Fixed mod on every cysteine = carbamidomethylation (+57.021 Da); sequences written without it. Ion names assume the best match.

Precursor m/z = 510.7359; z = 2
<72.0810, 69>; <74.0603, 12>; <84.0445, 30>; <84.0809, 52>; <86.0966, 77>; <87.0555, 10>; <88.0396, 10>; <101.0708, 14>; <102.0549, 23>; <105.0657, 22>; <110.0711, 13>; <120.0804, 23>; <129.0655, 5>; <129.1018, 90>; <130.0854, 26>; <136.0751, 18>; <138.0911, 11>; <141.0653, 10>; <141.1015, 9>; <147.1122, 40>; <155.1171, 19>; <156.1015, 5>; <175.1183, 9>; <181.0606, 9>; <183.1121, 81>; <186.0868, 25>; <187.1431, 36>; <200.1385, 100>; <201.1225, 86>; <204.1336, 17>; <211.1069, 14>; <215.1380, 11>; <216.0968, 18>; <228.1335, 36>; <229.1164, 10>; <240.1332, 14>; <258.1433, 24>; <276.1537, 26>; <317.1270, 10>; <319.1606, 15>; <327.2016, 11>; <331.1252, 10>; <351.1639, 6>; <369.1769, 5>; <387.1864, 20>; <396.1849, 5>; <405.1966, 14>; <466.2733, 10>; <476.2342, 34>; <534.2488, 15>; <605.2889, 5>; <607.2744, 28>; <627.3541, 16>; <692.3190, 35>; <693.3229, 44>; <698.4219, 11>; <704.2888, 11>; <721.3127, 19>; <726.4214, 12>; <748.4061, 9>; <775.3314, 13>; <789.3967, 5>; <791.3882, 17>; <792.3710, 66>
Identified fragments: 147.11 is y1+ +K, 276.15 is y2+ +E, 405.20 is y3+ +E, 476.23 is y4+ +A, 607.27 is y5+ +M, 721.31 is y6+ +N, 229.12 is b2+ +EV, 129.10 is y1-H2O+, 130.09 is y1-NH3+, 258.14 is y2-H2O+, 387.19 is y3-H2O+, 704.29 is y6-NH3+, 775.33 is y7-NH3+, 211.11 is b2-H2O+, 396.18 is b4-H2O+, 102.05 is a1+, 201.12 is a2+, 317.13 is ANM internal, 72.08 is immonium V, 84.04 is immonium E-H2O, 84.08 is immonium K-NH3, 87.06 is immonium N
Putative peptide: EVANMAEEK
ID confidence: confident
Formula: C41H69N11O17S; Error: -2.1 ppm; Intensity explained: 42%; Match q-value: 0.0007; Protein match: 3-methyl-2-oxobutanoate dehydrogenase (2-methylpropanoyl-transferring) (MEDL_32571, A0A8S3SDW7); Location: 241-249; Organism: Mytilus edulis; Precursor neutral mass: 1019.457 Da

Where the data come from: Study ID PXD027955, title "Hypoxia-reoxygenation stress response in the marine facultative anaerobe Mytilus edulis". Sample from Mytilus edulis. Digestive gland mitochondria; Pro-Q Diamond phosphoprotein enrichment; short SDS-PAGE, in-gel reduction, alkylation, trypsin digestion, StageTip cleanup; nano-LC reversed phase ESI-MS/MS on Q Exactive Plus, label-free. Experimental condition: material: digestive gland mitochondria; extract: phosphoprotein enrichment; treatment: normoxic control. The proteins underwent trypsin digestion.